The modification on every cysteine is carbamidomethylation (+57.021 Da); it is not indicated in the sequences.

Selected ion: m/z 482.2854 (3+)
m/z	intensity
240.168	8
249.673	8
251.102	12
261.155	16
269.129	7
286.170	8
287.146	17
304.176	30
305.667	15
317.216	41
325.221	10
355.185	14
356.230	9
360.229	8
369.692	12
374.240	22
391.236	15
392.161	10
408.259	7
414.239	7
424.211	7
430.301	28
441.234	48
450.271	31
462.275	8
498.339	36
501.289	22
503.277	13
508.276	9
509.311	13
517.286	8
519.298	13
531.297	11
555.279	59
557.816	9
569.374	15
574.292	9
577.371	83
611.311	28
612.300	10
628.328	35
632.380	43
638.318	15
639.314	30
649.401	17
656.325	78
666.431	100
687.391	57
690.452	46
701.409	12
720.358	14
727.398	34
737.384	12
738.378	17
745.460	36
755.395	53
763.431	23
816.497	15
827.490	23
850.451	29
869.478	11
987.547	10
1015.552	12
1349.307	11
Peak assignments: 286.170 b2-H2O, 287.146 b2-NH3, 304.176 b2, 317.216 y3, 360.229 internal VIF, 369.692 b6-NH3++, 374.240 internal IFI, 424.211 b3-NH3, 430.301 y4, 441.234 b3, 508.276 b8++, 555.279 b4, 577.371 y5, 628.328 a5, 638.318 b5-H2O, 656.325 b5, 690.452 y6, 727.398 a6, 737.384 b6-H2O, 738.378 b6-NH3, 755.395 b6, 987.547 a8, 1015.552 b8
Proposed peptide: FRHNTVIFILGK
Posterior probability: 99%
Molecular formula: C69H109N19O15
Calculated mass: 1443.8351 Da
Cleavages seen: 8 of 11
Protein: Pseudouridylate synthase RPUSD2 (Rpusd2, Q149F1)
Protein positions: 262-273
Protein's organism: Mus musculus
Order not fixed by the main ion series: F1-R2, L10-K12

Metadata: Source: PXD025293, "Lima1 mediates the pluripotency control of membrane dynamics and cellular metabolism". Derived from Mus musculus. Experimental condition: treatment: proximity-dependent biotinylation of Lima1 interactors; extract: anti-biotin antibody enrichment of biotinylated peptides. The protein sample was treated with trypsin for digestion. Instrument used: timsTOF Pro. Note that fragments of known charge are reported as if singly charged.